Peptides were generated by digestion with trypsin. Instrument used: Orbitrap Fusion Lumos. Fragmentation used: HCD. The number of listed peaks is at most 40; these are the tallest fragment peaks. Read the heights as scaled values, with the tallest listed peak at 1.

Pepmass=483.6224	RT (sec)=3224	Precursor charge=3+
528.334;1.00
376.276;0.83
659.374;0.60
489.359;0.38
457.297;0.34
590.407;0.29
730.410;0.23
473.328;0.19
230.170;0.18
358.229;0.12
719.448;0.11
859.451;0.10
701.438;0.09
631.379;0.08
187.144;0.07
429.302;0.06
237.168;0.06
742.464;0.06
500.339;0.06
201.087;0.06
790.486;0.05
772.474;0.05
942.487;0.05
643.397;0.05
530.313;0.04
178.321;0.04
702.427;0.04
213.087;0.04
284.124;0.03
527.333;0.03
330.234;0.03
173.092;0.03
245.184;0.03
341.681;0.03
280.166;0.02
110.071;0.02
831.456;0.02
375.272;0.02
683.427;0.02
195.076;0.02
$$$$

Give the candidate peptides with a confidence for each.
[TMT6plex]-GAVAMAETLK[TMT6plex]
Assignment confidence: 99%

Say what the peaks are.
173.092 AE-CO internal; 201.087 AE internal; 230.170 whole tag; 245.184 y2^2; 330.234 a2; 358.229 b2; 376.276 y1; 429.302 a3; 457.297 b3; 489.359 y2; 500.339 a4; 528.334 b4; 590.407 y3; 631.379 a5; 659.374 b5; 701.438 y4-H2O; 702.427 y4-NH3; 719.448 y4; 730.410 b6; 772.474 y5-H2O; 790.486 y5; 831.456 a7; 859.451 b7; 942.487 b8-H2O

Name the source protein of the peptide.
Ran GTPase-activating protein 1 (RANGAP1, P46060), residues 252 to 261.

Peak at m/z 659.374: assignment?
m/z 659.374 is labelled b5, which refers to the first 5 residues (GAVAM), charge 1+.

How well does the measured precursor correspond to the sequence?
Error -1.4 ppm vs. calculated m/z 483.6231.

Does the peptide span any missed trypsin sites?
None were missed.